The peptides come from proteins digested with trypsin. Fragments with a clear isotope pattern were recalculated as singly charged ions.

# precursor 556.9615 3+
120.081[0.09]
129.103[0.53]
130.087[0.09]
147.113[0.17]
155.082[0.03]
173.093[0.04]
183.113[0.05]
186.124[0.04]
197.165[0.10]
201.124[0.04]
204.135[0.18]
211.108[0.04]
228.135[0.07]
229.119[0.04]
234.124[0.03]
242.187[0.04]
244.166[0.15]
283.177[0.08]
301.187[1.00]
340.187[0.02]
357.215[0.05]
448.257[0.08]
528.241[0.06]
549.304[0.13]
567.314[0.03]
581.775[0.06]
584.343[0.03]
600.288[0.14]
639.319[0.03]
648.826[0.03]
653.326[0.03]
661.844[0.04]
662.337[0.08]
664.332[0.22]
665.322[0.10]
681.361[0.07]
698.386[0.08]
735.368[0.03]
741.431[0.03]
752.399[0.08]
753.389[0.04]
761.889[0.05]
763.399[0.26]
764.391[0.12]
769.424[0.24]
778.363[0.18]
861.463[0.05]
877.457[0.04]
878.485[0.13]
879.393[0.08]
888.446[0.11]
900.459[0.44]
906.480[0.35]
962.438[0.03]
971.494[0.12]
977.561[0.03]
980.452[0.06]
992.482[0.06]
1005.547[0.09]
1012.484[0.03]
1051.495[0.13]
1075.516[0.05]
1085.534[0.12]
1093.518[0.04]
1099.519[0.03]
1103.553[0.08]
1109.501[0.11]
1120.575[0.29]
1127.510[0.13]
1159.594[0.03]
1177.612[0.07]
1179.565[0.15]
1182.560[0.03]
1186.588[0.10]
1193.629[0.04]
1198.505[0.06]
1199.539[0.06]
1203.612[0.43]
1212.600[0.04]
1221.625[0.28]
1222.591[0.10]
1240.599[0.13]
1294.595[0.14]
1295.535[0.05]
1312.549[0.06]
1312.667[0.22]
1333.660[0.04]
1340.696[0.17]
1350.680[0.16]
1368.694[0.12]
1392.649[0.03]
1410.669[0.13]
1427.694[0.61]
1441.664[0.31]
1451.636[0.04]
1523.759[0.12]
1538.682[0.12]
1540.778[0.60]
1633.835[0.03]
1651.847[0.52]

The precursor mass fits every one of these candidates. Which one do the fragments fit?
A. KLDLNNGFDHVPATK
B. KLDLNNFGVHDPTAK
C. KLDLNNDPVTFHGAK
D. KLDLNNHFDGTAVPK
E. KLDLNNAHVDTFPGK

Selected: E, KLDLNNAHVDTFPGK.

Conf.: very strong, 99%
Peak annotations: imm(F) 120.08 | y1-H2O 129.10 | y1-NH3 130.09 | y1 147.11 | int. PG 155.08 | y2-H2O 186.12 | int. LD-CO 201.12 | y2 204.14 | int. LN 228.14 | int. LD 229.12 | b2 242.19 | y3-H2O 283.18 | y3 301.19 | b3-NH3 340.19 | b3 357.22 | y4 448.26 | y5 549.30 | b5-NH3 567.31 | b5 584.34 | y6 664.33 | b6-NH3 681.36 | b6 698.39 | a7 741.43 | b7-NH3 752.40 | b14++ 761.89 | y7 763.40 | b7 769.42 | a8 878.49 | y8 900.46 | b8 906.48 | y9 971.49 | b9 1005.55 | y10 1085.53 | b10-NH3 1103.55 | b10 1120.58 | y11-NH3 1182.56 | a11 1193.63 | b11-H2O 1203.61 | b11 1221.63 | y12 1312.67 | a12 1340.70 | b12-H2O 1350.68 | b12 1368.69 | y13-NH3 1410.67 | y13 1427.69 | y14-NH3 1523.76 | y14 1540.78